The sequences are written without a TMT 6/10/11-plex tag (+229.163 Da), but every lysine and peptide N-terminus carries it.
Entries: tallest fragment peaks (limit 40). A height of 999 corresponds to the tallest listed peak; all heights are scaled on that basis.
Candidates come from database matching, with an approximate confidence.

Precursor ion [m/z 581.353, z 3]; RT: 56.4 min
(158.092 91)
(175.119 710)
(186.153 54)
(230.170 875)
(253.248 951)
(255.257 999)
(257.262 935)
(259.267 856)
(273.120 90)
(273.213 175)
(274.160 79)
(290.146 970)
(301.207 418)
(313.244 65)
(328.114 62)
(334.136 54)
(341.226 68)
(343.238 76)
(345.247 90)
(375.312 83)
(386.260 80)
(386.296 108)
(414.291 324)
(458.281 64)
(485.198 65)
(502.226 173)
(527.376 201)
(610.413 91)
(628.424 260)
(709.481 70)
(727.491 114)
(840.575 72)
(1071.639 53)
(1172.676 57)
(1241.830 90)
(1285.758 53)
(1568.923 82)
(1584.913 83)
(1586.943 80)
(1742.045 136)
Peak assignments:
175.119,y1
290.146,y2
502.226,y4
158.092,y1-17
273.120,y2-17
485.198,y4-17
1742.045,precursor
328.114,internal PDD
230.170,intact tag
Rank 1: RRLDIKPDDR
Estimated probability: 0.90
Modifications: only the fixed ones | Matched intensity: 32% | Cleavages seen: 3 of 9 | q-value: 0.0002 | Observed mass: 1741.037 Da

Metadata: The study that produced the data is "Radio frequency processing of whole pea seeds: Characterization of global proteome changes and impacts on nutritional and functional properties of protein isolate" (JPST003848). Biological source: Lathyrus oleraceus subsp. oleraceus. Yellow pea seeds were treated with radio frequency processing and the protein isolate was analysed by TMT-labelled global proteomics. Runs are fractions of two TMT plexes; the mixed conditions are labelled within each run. Conditions of this sample: material: seed protein isolate. The proteins were cleaved with trypsin. Instrument used: Q Exactive.